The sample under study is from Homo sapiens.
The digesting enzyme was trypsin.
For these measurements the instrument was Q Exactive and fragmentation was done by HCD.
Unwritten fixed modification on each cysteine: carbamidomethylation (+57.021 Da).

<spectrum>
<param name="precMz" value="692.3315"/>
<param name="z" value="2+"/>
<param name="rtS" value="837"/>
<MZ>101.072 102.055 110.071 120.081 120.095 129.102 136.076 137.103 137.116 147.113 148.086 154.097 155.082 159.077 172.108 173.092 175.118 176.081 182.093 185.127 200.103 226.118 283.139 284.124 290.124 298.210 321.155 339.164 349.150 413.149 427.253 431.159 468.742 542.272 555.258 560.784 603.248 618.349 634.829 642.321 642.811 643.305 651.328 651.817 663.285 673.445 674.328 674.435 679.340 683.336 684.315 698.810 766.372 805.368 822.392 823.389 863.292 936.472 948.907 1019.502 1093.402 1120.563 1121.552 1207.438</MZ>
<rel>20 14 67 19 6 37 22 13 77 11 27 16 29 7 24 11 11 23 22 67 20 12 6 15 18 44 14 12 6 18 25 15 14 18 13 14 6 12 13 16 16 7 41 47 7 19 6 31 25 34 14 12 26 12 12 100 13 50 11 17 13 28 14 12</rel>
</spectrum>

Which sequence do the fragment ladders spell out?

Precursor (2+) at m/z 692.3315: neutral mass 1382.648 Da.

For the y series, read from the C-terminus and start from water plus a proton (19.018):
y1 185.127: +166.109 = R(+10.01)
y2 298.210: +113.083 = L/I
y3 427.253: +129.043 = E
y4 542.272: +115.019 = D
y5 679.340: +137.068 = H
y6 766.372: +87.032 = S
y7 823.389: +57.017 = G
y8 936.472: +113.083 = L/I
What is left from the last y ion to MH+: 447.18 = a gap, not read here

These steps get as far as <gap 447.18>LGSHDELR[+10.0083], leaving the gaps open. Each L may be isoleucine.

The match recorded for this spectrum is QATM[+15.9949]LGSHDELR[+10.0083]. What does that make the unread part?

QATM[+15.9949] weighs 447.179, for the gap of 447.18.
The peptide's calculated mass is 1382.649 Da.

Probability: 0.99
Interpreted peaks:
101.072: a1
102.055: E immonium
110.071: H immonium
155.082: internal AT-H2O
172.108: a2
173.092: internal AT
182.093: b2-H2O
185.127: y1
200.103: b2
283.139: b3-H2O
284.124: b3-NH3
298.210: y2
427.253: y3
431.159: b4-NH3
468.742: y8++
542.272: y4
679.340: y5
683.336: precursor-H2O++
766.372: y6
805.368: y7-H2O
823.389: y7
936.472: y8
1120.563: y10-CH4SO